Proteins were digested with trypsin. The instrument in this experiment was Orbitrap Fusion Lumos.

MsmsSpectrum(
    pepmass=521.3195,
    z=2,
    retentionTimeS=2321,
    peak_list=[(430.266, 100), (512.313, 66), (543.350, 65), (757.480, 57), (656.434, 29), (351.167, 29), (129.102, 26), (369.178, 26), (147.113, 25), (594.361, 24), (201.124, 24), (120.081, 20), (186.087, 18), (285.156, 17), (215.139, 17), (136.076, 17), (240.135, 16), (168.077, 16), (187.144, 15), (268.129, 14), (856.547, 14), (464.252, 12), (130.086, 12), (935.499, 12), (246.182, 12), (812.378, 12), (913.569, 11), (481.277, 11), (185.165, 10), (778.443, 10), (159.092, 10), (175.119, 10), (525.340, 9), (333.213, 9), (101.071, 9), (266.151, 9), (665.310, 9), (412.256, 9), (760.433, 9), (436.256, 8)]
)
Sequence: QGVTILPSVK - 99%
Elemental formula: C47H84N12O14
Precursor error: +1.4 ppm
Explained intensity: 78%
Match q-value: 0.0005
Order taken from the database: none
Matched peaks:
101.071	a(1)
129.102	y(1)-18
130.086	y(1)-17
147.113	y(1)
168.077	b(2)-18
186.087	b(2)
187.144	int(TI-28)
201.124	int(VT)
215.139	int(TI)
246.182	y(2)
268.129	b(3)-17
285.156	b(3)
333.213	y(3)
369.178	b(4)-17
412.256	y(4)-18
430.266	y(4)
481.277	b(5)-18
512.313	prec-18^2+
525.340	y(5)-18
543.350	y(5)
594.361	b(6)-18
656.434	y(6)
757.480	y(7)
778.443	b(8)-18
856.547	y(8)
913.569	y(9)